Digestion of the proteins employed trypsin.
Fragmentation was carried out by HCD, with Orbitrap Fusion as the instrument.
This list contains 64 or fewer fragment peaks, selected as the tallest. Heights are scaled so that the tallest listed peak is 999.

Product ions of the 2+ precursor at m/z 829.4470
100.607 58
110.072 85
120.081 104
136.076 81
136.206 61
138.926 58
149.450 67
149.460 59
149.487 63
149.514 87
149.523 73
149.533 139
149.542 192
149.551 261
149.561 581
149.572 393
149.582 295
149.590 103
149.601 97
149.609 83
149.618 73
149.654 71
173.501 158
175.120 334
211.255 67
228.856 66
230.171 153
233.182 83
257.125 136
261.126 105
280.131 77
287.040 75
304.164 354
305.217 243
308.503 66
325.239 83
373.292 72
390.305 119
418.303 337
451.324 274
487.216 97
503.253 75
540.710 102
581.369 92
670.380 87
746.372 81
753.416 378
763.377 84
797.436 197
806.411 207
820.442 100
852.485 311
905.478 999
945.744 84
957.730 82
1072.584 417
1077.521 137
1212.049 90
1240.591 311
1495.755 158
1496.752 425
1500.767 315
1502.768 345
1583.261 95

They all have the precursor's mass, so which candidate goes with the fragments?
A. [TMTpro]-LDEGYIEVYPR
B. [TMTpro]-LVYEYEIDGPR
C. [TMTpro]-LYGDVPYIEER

(C)
The number of matched b and y ions is 3 for A, 3 for B and 10 for C.

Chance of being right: 0.90
Peaks accounted for: 136.076 -> Imm-Y, 175.120 -> y1, 304.164 -> y2, 305.217 -> intact tag, 390.305 -> a1, 418.303 -> b1, 503.253 -> internal-PYIE, 581.369 -> b2, 753.416 -> b4, 806.411 -> y6, 820.442 -> prec-H2O++, 852.485 -> b5, 905.478 -> y7, 1077.521 -> y9, 1240.591 -> y10